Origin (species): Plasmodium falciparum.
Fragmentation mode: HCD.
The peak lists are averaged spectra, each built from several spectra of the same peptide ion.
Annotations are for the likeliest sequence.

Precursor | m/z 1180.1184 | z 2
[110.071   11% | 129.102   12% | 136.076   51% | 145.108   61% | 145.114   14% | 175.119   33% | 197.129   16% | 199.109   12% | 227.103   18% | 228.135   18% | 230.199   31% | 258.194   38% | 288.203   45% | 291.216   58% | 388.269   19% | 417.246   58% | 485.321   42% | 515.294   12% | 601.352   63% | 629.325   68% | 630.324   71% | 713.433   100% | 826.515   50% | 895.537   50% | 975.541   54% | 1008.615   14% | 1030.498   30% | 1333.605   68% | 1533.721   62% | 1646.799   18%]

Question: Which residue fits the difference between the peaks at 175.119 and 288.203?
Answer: A gap of 113.084 fits leucine or isoleucine (L/I), residue mass 113.084.

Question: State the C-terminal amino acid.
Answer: Arginine, i.e. R.

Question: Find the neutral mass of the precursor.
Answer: Mass (neutral) 2358.222 Da, computed as (m/z − 1.00728) × 2.

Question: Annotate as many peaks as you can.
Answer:
| m/z | ion |
|---|---|
| 175.119 | y1 |
| 288.203 | y2 |
| 417.246 | y3 |
| 629.325 | y5 |
| 1030.498 | y8 |
| 1333.605 | y11 |
| 1533.721 | y13 |
| 1646.799 | y14 |
| 258.194 | b1 |
| 485.321 | b3 |
| 713.433 | b5 |
| 826.515 | b6 |
| 895.537 | b7-H2O |
| 1008.615 | b8-H2O |
| 230.199 | a1 |
| 228.135 | internal LN |
| 145.108 | tag ion |

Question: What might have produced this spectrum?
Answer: (+144.10)-ILNDILSISSEC(+57.02)IQPDELR, 99%

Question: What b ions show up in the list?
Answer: b1, b3, b5 and b6.